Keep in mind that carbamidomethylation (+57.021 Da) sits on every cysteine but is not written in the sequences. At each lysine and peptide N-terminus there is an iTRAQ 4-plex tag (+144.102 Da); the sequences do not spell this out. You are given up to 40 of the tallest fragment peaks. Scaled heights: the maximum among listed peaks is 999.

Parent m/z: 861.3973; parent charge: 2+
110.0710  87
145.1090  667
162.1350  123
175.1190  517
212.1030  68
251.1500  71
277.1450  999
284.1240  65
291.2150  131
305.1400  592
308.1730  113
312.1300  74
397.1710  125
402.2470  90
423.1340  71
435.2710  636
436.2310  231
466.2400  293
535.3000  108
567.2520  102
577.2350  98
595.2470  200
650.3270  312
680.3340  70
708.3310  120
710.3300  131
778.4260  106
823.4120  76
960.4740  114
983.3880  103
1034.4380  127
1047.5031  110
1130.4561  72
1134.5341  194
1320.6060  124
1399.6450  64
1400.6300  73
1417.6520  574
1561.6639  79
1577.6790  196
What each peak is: 175.12 y1, 435.27 y3, 710.33 y5, 823.41 y6, 960.47 y7, 1047.50 y8, 1134.53 y9, 1320.61 y11, 1417.65 y12, 305.14 b1, 1399.65 y12-H2O, 1400.63 y12-NH3, 277.15 a1, 251.15 internal-HI, 284.12 internal-PGE, 312.13 internal-SSH, 423.13 internal-CDF, 595.25 internal-PGESSH, 110.07 imm H, 145.11 intact tag
Assignment: CPGESSHICDFIR - confident
Formula: C69[13C]3H112N21[15N]O23S2
Monoisotopic mass: 1720.7783 Da
Mass error: +1.0 ppm
Cleavages seen: 9 of 12
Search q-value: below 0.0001
Protein: Palmitoyl-protein thioesterase 1 (Ppt1, O88531)
Protein positions: 152-164
Species: Mus musculus
Precursor neutral mass: 1720.780 Da
Stretches of unproven order: G3-E4, C9-D10, F11-I12

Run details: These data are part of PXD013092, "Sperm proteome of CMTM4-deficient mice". The sample derives from Mus musculus. The sample: material: sperm; itraq mix: Cmtm4 knockout and wild type. The protease here was trypsin. Acquired on Q Exactive.